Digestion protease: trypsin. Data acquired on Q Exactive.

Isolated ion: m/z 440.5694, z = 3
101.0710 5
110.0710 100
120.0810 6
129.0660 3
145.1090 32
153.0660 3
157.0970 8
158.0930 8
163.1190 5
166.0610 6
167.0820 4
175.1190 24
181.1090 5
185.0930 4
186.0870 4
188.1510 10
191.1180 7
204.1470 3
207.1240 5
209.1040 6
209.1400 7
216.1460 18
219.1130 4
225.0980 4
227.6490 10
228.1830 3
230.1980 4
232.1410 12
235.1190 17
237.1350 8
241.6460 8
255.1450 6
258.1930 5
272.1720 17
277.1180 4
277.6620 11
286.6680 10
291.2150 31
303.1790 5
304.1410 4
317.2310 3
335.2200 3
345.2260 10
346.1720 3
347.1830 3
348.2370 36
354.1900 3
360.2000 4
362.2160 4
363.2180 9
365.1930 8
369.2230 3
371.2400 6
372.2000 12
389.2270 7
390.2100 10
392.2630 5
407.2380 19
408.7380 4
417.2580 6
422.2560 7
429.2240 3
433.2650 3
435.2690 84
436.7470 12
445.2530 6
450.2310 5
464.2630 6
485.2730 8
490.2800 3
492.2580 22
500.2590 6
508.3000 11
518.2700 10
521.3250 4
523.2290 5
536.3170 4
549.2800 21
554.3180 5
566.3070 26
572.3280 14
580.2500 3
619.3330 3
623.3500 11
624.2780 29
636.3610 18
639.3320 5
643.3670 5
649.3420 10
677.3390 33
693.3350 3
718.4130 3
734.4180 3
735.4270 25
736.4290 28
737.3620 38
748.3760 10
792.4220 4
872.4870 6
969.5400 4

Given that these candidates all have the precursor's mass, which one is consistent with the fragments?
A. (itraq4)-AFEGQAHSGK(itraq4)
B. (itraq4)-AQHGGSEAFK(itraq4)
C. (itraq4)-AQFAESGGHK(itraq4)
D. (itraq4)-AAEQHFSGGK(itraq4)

The peptide is (itraq4)-AFEGQAHSGK(itraq4) (A).

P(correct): 99%
Identified fragments:
y1: 291.2150
y2: 348.2370
y3: 435.2690
y4: 572.3280
y4 2+: 286.6680
y5: 643.3670
b1: 216.1460
b2: 363.2180
b3: 492.2580
b4: 549.2800
b5: 677.3390
b6: 748.3760
y3-H2O: 417.2580
y4-H2O: 554.3180
y4-H2O 2+: 277.6620
a1: 188.1510
a2: 335.2200
a3: 464.2630
a5: 649.3420
int GQ-CO: 158.0930
int AH-CO: 181.1090
int GQ: 186.0870
int AH: 209.1040
int HS: 225.0980
int FE: 277.1180
imm Q: 101.0710
imm H: 110.0710
imm F: 120.0810
whole tag: 145.1090